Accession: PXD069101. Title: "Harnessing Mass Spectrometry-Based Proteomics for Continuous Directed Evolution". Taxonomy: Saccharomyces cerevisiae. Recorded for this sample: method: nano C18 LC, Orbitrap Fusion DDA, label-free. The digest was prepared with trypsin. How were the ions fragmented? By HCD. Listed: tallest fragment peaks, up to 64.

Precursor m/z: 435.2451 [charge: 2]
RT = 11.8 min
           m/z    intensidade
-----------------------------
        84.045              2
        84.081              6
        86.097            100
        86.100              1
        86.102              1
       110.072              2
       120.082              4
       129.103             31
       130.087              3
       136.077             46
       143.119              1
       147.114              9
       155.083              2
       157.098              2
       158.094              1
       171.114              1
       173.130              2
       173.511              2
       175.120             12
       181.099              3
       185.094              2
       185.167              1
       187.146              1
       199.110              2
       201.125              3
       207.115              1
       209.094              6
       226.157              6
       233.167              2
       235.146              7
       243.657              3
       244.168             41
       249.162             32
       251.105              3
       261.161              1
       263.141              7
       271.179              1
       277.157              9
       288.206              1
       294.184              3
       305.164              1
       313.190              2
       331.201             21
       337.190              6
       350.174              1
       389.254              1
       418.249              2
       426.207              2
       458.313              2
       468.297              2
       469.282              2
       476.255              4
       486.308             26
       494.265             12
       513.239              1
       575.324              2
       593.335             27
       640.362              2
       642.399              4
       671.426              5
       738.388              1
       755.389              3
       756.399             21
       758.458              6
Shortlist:
- IYVYSPK [secure]
PTMs: none
Chemical formula: C43H64N8O11
Calculated monoisotopic mass: 868.4695 Da
Mass error: +7.1 ppm
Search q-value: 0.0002
Measured neutral mass: 868.476 Da
Order not shown by the fragments: none
Annotated peaks: imm(L/I) at 86.097; imm(Y) at 136.077; y2 at 244.168; a2 at 249.162; y1-18 at 129.103; y5 at 593.335; y3 at 331.201; y6 at 756.399; y4 at 494.265; y1 at 147.114; b2 at 277.157; internal-YV at 263.141; internal-YV-28 at 235.146; y2-18 at 226.157; imm(K-17) at 84.081; y4-18 at 476.255; y1-17 at 130.087; internal-YS at 251.105; y5-18 at 575.324; y3-18 at 313.190; internal-YVY at 426.207; internal-SP at 185.094; internal-SP-28 at 157.098; y6-18 at 738.388; internal-VYS at 350.174; internal-YVYS at 513.239